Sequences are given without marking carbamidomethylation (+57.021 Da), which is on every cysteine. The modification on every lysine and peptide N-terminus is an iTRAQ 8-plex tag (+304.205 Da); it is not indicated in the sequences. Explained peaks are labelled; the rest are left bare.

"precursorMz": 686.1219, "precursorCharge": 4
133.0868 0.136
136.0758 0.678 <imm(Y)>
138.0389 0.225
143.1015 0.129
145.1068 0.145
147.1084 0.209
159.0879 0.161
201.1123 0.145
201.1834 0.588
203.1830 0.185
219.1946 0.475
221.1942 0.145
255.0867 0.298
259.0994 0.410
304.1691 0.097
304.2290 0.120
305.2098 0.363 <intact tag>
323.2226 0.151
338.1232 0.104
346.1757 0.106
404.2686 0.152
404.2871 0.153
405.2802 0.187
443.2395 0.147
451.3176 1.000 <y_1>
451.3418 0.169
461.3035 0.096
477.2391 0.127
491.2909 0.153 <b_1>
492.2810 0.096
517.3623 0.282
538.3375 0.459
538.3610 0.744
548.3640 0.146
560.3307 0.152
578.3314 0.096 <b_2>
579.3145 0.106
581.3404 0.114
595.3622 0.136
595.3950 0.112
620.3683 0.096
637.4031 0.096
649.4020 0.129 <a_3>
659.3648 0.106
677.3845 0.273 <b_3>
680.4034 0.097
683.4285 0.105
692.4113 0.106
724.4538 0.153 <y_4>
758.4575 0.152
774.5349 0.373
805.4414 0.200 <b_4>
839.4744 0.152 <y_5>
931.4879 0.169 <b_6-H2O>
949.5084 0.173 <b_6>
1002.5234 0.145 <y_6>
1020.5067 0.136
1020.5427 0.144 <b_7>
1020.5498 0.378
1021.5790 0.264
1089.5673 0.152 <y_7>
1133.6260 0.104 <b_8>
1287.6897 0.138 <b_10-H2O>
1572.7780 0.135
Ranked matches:
- WSVQSGAIATAYISYDSVSK (confidence 99%)
Modifications: only the fixed ones; Calculated mass: 2740.4533 Da; Explained intensity: 31%; Bond coverage: 12 of 19; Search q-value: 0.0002; Measured neutral mass: 2740.458 Da; Stretches of unproven order: S5-G6, A9-I13, S17-S19

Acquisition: Biological source: Arachis hypogaea. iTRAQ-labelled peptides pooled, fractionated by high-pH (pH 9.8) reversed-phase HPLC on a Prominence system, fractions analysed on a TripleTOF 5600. Sample details: run type: fraction series; material: shell; extract: high-pH reversed-phase peptide fraction; itraq channels: mixed treatment conditions. The digest was prepared with trypsin. Acquisition was done on TripleTOF 5600.